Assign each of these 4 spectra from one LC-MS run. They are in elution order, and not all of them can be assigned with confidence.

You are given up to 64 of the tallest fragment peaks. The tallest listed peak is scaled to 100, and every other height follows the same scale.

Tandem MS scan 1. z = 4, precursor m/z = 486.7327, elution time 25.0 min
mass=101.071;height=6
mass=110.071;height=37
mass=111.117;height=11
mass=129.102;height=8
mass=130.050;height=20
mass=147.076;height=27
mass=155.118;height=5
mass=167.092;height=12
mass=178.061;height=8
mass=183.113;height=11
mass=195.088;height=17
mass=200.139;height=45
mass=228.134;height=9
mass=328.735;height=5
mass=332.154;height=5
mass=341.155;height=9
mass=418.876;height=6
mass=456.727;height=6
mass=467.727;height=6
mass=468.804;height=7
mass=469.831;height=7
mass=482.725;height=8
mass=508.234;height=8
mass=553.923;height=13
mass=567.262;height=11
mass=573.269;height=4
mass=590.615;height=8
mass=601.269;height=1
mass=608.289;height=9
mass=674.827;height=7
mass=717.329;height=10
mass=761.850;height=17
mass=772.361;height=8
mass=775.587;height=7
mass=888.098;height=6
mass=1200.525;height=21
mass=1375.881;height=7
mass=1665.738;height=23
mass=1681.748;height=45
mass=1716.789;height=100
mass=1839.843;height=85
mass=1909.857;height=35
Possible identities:
- NLGHGHKHERDQGHGHQ 90%
Molecular formula: C79H118N34O25; Backbone bonds with an ion: 7 of 16; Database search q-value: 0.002
Interpreted peaks: y15 (1716.789), a2 (200.139), imm. H (110.071), y1 (147.076), y10 (1200.525), y1-NH3 (130.050), int GH (195.088), y13(2+) (761.850), y14(3+) (553.923), int GH-CO (167.092), b2 (228.134), y3 (341.155), y13(3+) (508.234), imm. Q (101.071), y6(2+) (332.154)

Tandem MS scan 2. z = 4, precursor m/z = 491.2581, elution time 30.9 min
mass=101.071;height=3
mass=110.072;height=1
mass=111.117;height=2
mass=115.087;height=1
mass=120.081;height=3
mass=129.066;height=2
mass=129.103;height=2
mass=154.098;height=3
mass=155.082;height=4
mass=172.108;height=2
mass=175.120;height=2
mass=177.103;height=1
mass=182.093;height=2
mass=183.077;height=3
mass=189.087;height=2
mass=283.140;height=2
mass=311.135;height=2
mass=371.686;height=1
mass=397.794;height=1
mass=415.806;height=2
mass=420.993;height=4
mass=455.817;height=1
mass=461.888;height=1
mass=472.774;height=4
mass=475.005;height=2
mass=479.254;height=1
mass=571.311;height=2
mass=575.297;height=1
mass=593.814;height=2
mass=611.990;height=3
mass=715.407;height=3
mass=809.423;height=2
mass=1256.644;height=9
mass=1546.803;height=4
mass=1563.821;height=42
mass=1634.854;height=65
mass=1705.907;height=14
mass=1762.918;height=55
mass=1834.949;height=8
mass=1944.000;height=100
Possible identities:
- QAGAAGSRMNFRPGVLSSR 90%
Molecular formula: C81H136N30O25S; Backbone bonds with an ion: 7 of 18; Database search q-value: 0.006
Interpreted peaks: y15 (1634.854), y17 (1762.918), y14 (1563.821), y16 (1705.907), int PG (155.082), y14-NH3 (1546.803), imm. F (120.081), b2-NH3 (183.077), a1 (101.071), y7 (715.407), y18(3+) (611.990), b4-NH3 (311.135), a2 (172.108), int AG (129.066), b2-H2O (182.093), y15-NH3(2+) (809.423), y1 (175.120)

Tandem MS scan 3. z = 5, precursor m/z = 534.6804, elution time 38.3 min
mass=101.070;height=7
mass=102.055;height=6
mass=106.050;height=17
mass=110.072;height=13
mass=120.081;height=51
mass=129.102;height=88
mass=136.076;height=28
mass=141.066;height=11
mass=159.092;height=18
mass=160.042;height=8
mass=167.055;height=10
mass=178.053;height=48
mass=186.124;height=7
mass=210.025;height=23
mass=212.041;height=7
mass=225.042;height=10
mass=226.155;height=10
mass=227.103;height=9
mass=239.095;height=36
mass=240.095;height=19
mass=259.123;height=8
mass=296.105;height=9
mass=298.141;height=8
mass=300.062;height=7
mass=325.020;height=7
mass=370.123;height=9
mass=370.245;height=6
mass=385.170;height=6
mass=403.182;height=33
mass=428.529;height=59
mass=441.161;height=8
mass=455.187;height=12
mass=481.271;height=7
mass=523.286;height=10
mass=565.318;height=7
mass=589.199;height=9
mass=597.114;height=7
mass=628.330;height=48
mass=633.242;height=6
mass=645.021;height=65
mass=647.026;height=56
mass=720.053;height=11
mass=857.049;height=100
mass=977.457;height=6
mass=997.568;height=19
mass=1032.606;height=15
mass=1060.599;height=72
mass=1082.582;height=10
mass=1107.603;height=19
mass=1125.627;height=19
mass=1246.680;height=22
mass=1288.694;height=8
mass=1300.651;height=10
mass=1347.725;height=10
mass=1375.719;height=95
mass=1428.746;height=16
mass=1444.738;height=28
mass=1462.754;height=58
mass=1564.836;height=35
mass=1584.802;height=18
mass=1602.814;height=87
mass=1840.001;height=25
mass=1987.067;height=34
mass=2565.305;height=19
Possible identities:
- NVHSGSTFFKYYLQGAKIPKPEAS 90%
Molecular formula: C124H185N31O35; Backbone bonds with an ion: 9 of 23; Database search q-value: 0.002
Interpreted peaks: imm. F (120.081), y6 (628.330), y14 (1564.836), y17 (1987.067), y4 (403.182), imm. Y (136.076), y16 (1840.001), y10 (997.568), y11 (1125.627), y1 (106.050), imm. H (110.072), int PKPEA (523.286), int PEA (298.141), a2 (186.124), imm. Q (101.070), b9 (977.457), imm. E (102.055), int GAKI (370.245), y4-H2O (385.170)

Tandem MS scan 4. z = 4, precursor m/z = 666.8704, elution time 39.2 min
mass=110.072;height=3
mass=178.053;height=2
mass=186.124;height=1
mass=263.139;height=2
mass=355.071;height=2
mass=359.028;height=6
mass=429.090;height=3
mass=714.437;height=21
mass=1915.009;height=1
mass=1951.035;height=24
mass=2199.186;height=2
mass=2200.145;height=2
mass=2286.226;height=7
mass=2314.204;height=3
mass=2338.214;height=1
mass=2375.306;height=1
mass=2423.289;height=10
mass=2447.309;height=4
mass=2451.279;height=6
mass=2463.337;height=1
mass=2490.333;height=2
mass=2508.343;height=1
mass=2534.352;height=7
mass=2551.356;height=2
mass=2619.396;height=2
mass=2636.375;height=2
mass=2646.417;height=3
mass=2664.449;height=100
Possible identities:
- ISASAEELRQRLAPLAEDVRGNLR 60%
Interpreted peaks: precursor (2664.449), b18 (1951.035), y6 (714.437), y23-NH3 (2534.352), y22-NH3 (2447.309), y23 (2551.356), b23 (2490.333), y21-H2O (2375.306)

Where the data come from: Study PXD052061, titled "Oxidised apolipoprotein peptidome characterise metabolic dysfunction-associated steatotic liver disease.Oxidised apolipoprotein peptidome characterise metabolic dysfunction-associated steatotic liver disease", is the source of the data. Species sampled: Homo sapiens. Conditions of this sample: material: serum. No protease digestion was performed before the peptides were measured. Mass spectrometer: Q Exactive.